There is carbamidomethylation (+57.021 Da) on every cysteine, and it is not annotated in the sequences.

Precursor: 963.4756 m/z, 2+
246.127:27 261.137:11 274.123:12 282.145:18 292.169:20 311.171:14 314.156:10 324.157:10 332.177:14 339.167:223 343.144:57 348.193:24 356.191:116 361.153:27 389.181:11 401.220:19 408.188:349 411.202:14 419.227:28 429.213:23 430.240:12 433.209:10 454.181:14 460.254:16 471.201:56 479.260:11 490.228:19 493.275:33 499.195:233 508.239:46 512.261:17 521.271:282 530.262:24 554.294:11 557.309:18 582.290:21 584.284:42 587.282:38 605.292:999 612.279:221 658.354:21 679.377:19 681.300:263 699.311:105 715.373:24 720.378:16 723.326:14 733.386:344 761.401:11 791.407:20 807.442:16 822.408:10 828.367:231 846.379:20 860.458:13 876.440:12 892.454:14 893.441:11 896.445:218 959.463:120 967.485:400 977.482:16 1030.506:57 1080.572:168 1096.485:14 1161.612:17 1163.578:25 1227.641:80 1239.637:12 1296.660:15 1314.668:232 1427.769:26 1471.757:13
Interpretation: [Gln->pyro-Glu]-QVQCISFIAYKPPSFTG (99%)
Mods: cyclisation to pyroglutamate on the N-terminus; Calculated monoisotopic mass: 1924.9393 Da; Precursor error: -1.4 ppm; Explained intensity: 78%; Cleavages seen: 11 of 16; Species: Arabidopsis thaliana; Stretches of unproven order: Q1-Q3, P13-S14, F15-G17
Ions assigned: 324.157 [y3] | 508.239 [y5] | 605.292 [y6] | 733.386 [y7] | 896.445 [y8] | 967.485 [y9] | 1080.572 [y10] | 1227.641 [y11] | 1314.668 [y12] | 339.167 [b3] | 499.195 [b4] | 612.279 [b5] | 699.311 [b6] | 846.379 [b7] | 959.463 [b8] | 1030.506 [b9] | 490.228 [y5-H2O] | 587.282 [y6-H2O] | 715.373 [y7-H2O] | 1296.660 [y12-H2O] | 681.300 [b6-H2O] | 828.367 [b7-H2O] | 311.171 [a3] | 471.201 [a4] | 584.284 [a5] | 246.127 [int CI-CO] | 274.123 [int CI] | 282.145 [int PPS] | 343.144 [int CIS-H2O] | 348.193 [int ISF] | 361.153 [int CIS] | 419.227 [int SFIA] | 429.213 [int PPSF] | 433.209 [int PSFT] | 460.254 [int AYKP] | 530.262 [int PPSFT]

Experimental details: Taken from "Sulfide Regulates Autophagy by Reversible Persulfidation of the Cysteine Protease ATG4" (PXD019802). This sample is of Arabidopsis thaliana origin. Sample details: genotype: wild type; material: leaf; treatment: abscisic acid; time: 3 h; medium: soil; extract: persulfidated proteins (tag-switch, streptavidin enrichment). Digest: trypsin. Acquisition was done on TripleTOF 5600.